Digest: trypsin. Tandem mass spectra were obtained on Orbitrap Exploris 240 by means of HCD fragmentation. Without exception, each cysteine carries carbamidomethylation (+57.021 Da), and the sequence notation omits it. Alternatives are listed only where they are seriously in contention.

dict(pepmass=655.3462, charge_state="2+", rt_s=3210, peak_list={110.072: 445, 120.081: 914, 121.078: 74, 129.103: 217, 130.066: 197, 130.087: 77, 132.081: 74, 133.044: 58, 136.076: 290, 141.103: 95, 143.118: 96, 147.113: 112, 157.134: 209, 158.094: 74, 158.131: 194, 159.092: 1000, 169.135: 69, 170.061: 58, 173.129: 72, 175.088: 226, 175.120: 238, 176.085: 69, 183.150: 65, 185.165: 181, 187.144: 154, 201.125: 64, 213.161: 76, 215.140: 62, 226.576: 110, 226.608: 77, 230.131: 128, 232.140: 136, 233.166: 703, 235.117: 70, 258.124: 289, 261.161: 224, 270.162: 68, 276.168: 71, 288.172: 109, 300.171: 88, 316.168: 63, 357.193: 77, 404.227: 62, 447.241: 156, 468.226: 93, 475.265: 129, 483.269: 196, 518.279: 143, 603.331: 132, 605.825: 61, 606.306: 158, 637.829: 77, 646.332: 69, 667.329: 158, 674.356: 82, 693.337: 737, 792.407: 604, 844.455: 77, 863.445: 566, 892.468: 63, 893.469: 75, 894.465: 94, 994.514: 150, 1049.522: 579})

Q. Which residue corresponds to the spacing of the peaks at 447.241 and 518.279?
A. gap=71.038; residue=alanine (A); residue mass=71.037

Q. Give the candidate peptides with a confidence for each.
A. FIWAVSMAQTR [confident]

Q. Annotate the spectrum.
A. 175.120 is y1+, 276.168 is y2+, 404.227 is y3+, 475.265 is y4+, 606.306 is y5+, 693.337 is y6+, 792.407 is y7+, 863.445 is y8+, 1049.522 is y9+, 261.161 is b2+, 447.241 is b3+, 518.279 is b4+, 158.094 is y1-NH3+, 233.166 is a2+, 646.332 is p-H2O++, 230.131 is internal WA-CO, 258.124 is internal WA, 300.171 is internal IW, 357.193 is internal WAV, 120.081 is immonium F, 159.092 is immonium W

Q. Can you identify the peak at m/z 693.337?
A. At m/z 693.337: y6+, corresponding to the last 6 residues (SMAQTR), charge 1+.

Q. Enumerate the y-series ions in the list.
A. y1, y2, y3, y4, y5, y6, y7, y8 and y9.

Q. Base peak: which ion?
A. Peak m/z 159.092 -> immonium W: the immonium ion of tryptophan.

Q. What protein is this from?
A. Protein PLASTID TRANSCRIPTIONALLY ACTIVE 14 (PTAC14, Q84JF5), residues 250 to 260; number of other genes with the same peptide: 3.